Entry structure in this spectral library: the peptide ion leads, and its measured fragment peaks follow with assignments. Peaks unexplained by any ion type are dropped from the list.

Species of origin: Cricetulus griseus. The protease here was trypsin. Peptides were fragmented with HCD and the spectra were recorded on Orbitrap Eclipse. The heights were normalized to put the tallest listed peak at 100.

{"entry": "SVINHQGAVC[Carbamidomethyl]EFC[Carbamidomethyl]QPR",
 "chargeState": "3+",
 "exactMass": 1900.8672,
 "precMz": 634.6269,
 "MZ": [159.112, 175.118, 187.107, 228.134, 272.171, 354.169, 365.193, 489.702, 498.704, 560.260, 679.352, 707.327, 736.368, 744.827, 745.333, 801.850, 807.409, 836.369, 858.388, 889.453, 906.479, 996.400, 1095.474, 1195.546, 1223.530, 1351.583],
 "I": [100, 29, 27, 9, 88, 10, 13, 9, 15, 66, 10, 91, 16, 13, 14, 10, 73, 66, 18, 10, 45, 80, 13, 10, 12, 12],
 "label": ["a(2)+", "y(1)+", "b(2)+", "int. GAV", "y(2)+", "y(5)++", "int. INH", "y(7)-H2O++", "y(7)++", "y(4)+", "b(6)+", "y(5)+", "b(7)+", "y(12)++", "y(12)++ 13C", "y(13)++", "b(8)+", "y(6)+", "y(14)++", "b(9)-NH3+", "b(9)+", "y(7)+", "y(8)+", "b(11)+", "y(10)+", "y(11)+"]}
Reliability: 0.99

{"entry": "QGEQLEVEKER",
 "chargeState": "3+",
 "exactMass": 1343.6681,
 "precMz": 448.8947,
 "MZ": [169.060, 175.119, 297.119, 298.104, 304.162, 315.131, 330.687, 386.203, 395.210, 425.177, 426.164, 432.256, 442.892, 451.749, 506.772, 507.266, 538.265, 561.298, 571.293, 580.299, 660.365, 667.298, 789.411],
 "I": [34, 87, 16, 20, 18, 21, 43, 67, 28, 24, 16, 41, 100, 58, 23, 77, 29, 82, 18, 13, 75, 39, 39],
 "label": ["b(2)-NH3+", "y(1)+", "b(3)-H2O+", "b(3)-NH3+", "y(2)+", "b(3)+", "y(5)++", "y(6)-H2O++", "y(6)++", "b(4)-H2O+", "b(4)-NH3+", "y(3)+", "precursor-H2O+++", "y(7)++", "y(8)-H2O++", "y(8)-NH3++", "b(5)-H2O+", "y(4)+", "y(9)-H2O++", "y(9)++", "y(5)+", "b(6)-H2O+", "y(6)+"]}
Reliability: 0.99